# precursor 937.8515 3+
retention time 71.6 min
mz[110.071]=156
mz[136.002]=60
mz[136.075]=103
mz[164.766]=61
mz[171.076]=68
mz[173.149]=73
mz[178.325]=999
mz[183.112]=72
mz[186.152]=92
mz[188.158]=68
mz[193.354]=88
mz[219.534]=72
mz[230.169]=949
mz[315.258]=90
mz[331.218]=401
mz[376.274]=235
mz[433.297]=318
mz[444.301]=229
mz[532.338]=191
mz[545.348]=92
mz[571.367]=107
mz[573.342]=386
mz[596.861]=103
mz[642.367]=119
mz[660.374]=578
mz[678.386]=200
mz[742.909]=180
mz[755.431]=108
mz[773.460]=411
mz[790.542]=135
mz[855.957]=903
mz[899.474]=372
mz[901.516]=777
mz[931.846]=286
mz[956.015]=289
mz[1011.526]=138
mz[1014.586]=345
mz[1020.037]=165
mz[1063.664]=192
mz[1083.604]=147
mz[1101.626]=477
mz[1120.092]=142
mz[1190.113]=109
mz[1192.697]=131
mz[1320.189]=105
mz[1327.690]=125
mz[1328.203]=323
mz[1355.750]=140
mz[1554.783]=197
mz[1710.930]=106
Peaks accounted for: {"y1+ +K(tmt)": 376.274, "y2+ +G": 433.297, "y3+ +K(tmt)": 790.542, "y5+ +C(cam)L": 1063.664, "y5++": 532.338, "y6+ +E": 1192.697, "y6++": 596.861, "y7+ +Y": 1355.750, "y7++": 678.386, "y8++ +E": 742.909, "y10+ +PE": 1710.930, "y10++": 855.957, "y11++ +S": 899.474, "y12++ +L": 956.015, "y13++ +Q": 1020.037, "y15++ +SI": 1120.092, "b1+ +(tmt)-T": 331.218, "b2+ +I": 444.301, "b3+ +E": 573.342, "b4+ +S": 660.374, "b5+ +I": 773.460, "b6+ +Q": 901.516, "b7+ +L": 1014.586, "b8+ +S": 1101.626, "b16++": 1190.113, "y13-NH3++": 1011.526, "b4-H2O+": 642.367, "b8-H2O+": 1083.604, "a3+": 545.348, "prec-H2O+++": 931.846, "Imm-Y": 136.075, "whole tag": 230.169}
Assignment: (tmt)-TIESIQLSPEEYEC(cam)LK(tmt)GK(tmt) 0.99
Monoisotopic mass: 2810.5344 Da
Precursor mass error: -0.6 ppm
Backbone bonds with an ion: 15 of 17
Organism: Homo sapiens
Neutral mass: 2810.533 Da
Order not shown by the fragments: P9-E10, C14-L15

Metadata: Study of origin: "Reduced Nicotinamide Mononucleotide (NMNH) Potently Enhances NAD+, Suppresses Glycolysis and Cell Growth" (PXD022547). Organism: Homo sapiens. Recorded for this sample: material: cultured cells. Proteolysis: trypsin. Recorded with HCD fragmentation (instrument: Orbitrap Fusion Lumos).